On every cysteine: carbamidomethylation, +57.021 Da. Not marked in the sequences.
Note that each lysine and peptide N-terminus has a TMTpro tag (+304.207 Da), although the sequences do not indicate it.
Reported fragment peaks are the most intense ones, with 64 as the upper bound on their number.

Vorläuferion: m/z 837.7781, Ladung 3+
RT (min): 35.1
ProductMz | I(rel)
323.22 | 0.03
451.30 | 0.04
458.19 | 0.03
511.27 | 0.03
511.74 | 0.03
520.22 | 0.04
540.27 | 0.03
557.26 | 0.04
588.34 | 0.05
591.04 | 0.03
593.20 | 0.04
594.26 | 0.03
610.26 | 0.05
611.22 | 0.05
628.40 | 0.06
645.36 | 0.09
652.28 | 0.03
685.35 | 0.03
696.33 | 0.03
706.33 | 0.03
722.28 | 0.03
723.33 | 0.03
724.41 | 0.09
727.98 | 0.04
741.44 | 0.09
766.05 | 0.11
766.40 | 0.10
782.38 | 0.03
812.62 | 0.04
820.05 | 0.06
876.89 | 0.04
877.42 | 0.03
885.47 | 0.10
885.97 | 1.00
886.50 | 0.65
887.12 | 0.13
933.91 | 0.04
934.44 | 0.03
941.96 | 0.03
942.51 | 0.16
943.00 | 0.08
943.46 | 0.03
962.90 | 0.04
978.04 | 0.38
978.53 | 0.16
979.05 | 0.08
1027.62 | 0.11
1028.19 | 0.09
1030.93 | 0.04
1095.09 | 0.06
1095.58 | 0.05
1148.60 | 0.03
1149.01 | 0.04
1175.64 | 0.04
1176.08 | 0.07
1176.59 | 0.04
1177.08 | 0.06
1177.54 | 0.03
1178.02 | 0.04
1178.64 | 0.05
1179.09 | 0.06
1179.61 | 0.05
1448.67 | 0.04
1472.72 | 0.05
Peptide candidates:
1) SQNQVAIPSQDQEHGHK | 0.90
Modifications: only the fixed ones | Molecular formula: C94[13C]14H173N29[15N]4O35 | Precursor error: +0.1 ppm | Protein's organism: Macaca mulatta | Stretches of unproven order: S1-P8, S9-D11, Q12-E13
Interpreted peaks: 323.22 y3++ | 451.30 y1 | 588.34 y2 | 628.40 y3-NH3 | 645.36 y3 | 685.35 y9++ | 782.38 y4 | 933.91 b14++ | 1027.62 b7-H2O | 1030.93 b16++ | 1472.72 b11

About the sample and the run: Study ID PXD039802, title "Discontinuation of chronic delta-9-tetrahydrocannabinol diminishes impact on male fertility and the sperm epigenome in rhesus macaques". The material is from Macaca mulatta. Experimental condition: run type: fraction series; material: seminal fluid; mixed conditions: pre-THC, moderate THC, heavy THC and post-discontinuation samples plus pooled reference. The proteins underwent trypsin digestion. Mass spectrometer: Orbitrap Fusion. Low-resolution MS/MS; allow 0.5 m/z on fragment masses.